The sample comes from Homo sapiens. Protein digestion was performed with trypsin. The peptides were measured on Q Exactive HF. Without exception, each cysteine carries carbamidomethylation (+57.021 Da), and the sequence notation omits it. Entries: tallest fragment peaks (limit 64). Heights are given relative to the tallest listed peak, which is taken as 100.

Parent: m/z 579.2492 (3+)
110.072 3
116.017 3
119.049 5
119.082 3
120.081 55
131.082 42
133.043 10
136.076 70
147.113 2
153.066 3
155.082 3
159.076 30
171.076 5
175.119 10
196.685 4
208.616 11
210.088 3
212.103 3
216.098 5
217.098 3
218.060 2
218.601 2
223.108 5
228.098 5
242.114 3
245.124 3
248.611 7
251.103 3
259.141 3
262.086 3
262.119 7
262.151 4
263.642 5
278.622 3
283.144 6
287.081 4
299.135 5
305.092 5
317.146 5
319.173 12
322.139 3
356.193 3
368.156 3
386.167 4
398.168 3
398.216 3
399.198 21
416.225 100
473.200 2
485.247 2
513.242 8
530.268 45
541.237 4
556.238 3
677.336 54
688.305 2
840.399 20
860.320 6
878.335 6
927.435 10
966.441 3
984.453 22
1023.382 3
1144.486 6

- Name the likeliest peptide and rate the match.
  1. SAGTSSTCGSYFNPGSR - very strong, 99%

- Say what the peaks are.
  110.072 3 unassigned
116.017 3 unassigned
119.049 5 unassigned
119.082 3 unassigned
120.081 55 imm F
131.082 42 a2
133.043 10 imm C(cam)
136.076 70 imm Y
147.113 2 unassigned
153.066 3 unassigned
155.082 3 int. PG
159.076 30 b2
171.076 5 unassigned
175.119 10 y1
196.685 4 unassigned
208.616 11 y4^2
210.088 3 unassigned
212.103 3 int. NP
216.098 5 b3
217.098 3 unassigned
218.060 2 int. CG
218.601 2 unassigned
223.108 5 int. SY-CO
228.098 5 unassigned
242.114 3 int. PGS
245.124 3 y2-NH3
248.611 7 unassigned
251.103 3 int. SY
259.141 3 unassigned
262.086 3 int. TC
262.119 7 int. FN
262.151 4 y2
263.642 5 unassigned
278.622 3 unassigned
283.144 6 unassigned
287.081 4 int. CGS-H2O
299.135 5 b4-H2O
305.092 5 int. CGS
317.146 5 b4
319.173 12 y3
322.139 3 unassigned
356.193 3 unassigned
368.156 3 unassigned
386.167 4 b5-H2O
398.168 3 int. SYF
398.216 3 y4-H2O
399.198 21 y4-NH3
416.225 100 y4
473.200 2 b6-H2O
485.247 2 unassigned
513.242 8 y5-NH3
530.268 45 y5
541.237 4 unassigned
556.238 3 unassigned
677.336 54 y6
688.305 2 unassigned
840.399 20 y7
860.320 6 unassigned
878.335 6 b10-H2O
927.435 10 y8
966.441 3 y9-H2O
984.453 22 y9
1023.382 3 unassigned
1144.486 6 y10

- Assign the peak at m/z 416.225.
  Ion y4 is the peak at m/z 416.225: the last 4 residues (PGSR), charge 1+.

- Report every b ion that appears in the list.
  b2, b3 and b4.